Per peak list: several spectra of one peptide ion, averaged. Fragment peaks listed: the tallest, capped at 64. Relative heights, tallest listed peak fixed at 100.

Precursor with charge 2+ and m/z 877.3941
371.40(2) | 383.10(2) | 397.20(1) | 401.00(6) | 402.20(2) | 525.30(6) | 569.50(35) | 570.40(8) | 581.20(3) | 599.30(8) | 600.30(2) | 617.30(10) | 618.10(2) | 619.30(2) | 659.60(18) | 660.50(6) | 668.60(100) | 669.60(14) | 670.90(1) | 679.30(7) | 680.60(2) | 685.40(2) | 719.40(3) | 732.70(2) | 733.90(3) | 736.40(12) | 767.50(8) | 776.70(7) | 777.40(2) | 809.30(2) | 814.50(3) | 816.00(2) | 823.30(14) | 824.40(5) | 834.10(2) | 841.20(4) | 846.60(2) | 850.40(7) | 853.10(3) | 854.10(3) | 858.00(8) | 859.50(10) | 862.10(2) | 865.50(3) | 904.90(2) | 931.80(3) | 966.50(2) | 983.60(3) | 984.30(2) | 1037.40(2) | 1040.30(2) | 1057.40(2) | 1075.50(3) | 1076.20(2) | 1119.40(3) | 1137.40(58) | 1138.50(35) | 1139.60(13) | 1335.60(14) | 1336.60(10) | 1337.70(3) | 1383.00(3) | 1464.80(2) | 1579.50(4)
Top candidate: SDSEPTPGC[Carbamidomethyl]SGPGPGPVR [near certain, 99%]
Modifications: carbamidomethylation on C9
Elemental formula: C71H112N22O28S
Calculated mass: 1752.7737 Da
Share of listed intensity explained: 66%
Bonds covered: 7 of 17
Stretches of unproven order: S1-E4, P5-T6, P7-C9, P12-G13, P14-V17
Labelled peaks: 401.00 = b4-H2O, 525.30 = y5, 569.50 = y12++, 599.30 = b6-H2O, 600.30 = b6-H2O isotope, 617.30 = b6, 668.60 = y14++, 679.30 = y7, 719.40 = y8-NH3, 736.40 = y8, 823.30 = y9, 824.40 = y9 isotope, 1057.40 = b11-H2O, 1075.50 = b11, 1119.40 = y12-H2O, 1137.40 = y12, 1138.50 = y12 isotope, 1335.60 = y14, 1336.60 = y14 isotope, 1579.50 = b17

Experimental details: The sample was prepared from Rattus norvegicus. The experiment used CID for fragmentation. Fragment masses are of low resolution, good to about 0.5 m/z.